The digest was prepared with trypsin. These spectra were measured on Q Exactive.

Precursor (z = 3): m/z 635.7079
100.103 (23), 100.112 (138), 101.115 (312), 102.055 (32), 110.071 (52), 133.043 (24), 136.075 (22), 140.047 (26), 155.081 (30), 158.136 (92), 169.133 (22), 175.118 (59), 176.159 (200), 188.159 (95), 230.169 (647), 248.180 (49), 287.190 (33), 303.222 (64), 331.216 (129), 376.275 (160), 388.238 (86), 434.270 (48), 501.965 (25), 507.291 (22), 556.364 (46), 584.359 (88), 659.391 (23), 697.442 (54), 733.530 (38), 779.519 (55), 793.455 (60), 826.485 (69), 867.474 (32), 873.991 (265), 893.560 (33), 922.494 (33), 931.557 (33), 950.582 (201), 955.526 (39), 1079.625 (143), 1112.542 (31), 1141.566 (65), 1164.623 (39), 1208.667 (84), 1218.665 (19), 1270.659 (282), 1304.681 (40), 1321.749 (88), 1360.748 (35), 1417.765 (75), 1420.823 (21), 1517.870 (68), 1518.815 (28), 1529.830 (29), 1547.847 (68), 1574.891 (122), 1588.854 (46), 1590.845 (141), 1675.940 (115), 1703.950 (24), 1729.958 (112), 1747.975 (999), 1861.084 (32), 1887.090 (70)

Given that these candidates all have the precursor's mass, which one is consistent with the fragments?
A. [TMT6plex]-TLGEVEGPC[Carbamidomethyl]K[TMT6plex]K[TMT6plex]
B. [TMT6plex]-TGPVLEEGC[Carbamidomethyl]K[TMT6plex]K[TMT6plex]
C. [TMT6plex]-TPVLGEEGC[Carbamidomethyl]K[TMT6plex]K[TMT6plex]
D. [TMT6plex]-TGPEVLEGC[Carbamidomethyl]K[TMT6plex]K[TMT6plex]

Answer: B
Tally of matched b and y ions: 6 for A, 17 for B, 12 for C and 13 for D.

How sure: 99%
Peak labels:
102.055 E immonium
133.043 C(cam) immonium
230.169 cleaved tag
303.222 a1
331.216 b1
376.275 y1
388.238 b2
556.364 a4
584.359 b4
697.442 b5
733.530 y2
826.485 b6
893.560 y3
950.582 y4
955.526 b7
1079.625 y5
1208.667 y6
1321.749 y7
1420.823 y8
1517.870 y9
1529.830 b10
1574.891 y10